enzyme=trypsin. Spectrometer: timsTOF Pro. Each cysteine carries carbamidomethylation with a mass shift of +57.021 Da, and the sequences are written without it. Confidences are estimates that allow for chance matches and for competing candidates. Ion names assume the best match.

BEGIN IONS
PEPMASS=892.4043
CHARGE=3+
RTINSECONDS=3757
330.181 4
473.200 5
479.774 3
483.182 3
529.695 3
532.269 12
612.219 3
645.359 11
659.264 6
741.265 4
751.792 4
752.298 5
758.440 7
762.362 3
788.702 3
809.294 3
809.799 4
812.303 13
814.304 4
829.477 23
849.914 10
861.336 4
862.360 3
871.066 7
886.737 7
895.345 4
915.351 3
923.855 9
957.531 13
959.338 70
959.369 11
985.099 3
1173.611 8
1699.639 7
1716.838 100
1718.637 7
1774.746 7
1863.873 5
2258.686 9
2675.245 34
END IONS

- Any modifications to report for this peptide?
  The answer is yes: oxidation on M8.

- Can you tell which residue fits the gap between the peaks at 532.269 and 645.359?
  Difference 113.090, in line with leucine or isoleucine (L/I) (residue mass 113.084).

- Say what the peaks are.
  - 532.269: y5+
- 645.359: y6+ +I
- 758.440: y7+ +L
- 829.477: y8+ +A
- 957.531: y9+ +Q
- 1173.611: y11+ +DT
- 1716.838: y16+
- 1863.873: y17+ +M[+15.9949]
- 483.182: b4+
- 612.219: b5+ +E
- 741.265: b6+ +E
- 812.303: b7+ +A
- 959.338: b8+ +M[+15.9949]
- 751.792: b13++
- 809.294: b14++ +D
- 1718.637: b15+ +T
- 923.855: b16++ +Q
- 959.369: b17++ +A
- 849.914: y16-H2O++
- 895.345: b8-CH4SO+
- 915.351: b16-NH3++
- 871.066: parent-CH4SO+++
- 473.200: int(PPYD)
- 659.264: int(PPYDAD)
- 752.298: b13++ isotope
- 809.799: b14++ isotope

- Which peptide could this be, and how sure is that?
    THEDEEAM[+15.9949]PPYDADTQALIDAAQK (confidence 90%)

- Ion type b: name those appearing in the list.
  b4, b5, b6, b7, b8, b13, b14, b15, b16 and b17.

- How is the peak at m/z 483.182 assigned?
  m/z 483.182 is labelled b4+, which refers to the first 4 residues (THED), charge 1+.

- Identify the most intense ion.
  m/z 1716.838 corresponds to y16+, i.e. the last 16 residues (PPYDADTQALIDAAQK), charge 1+.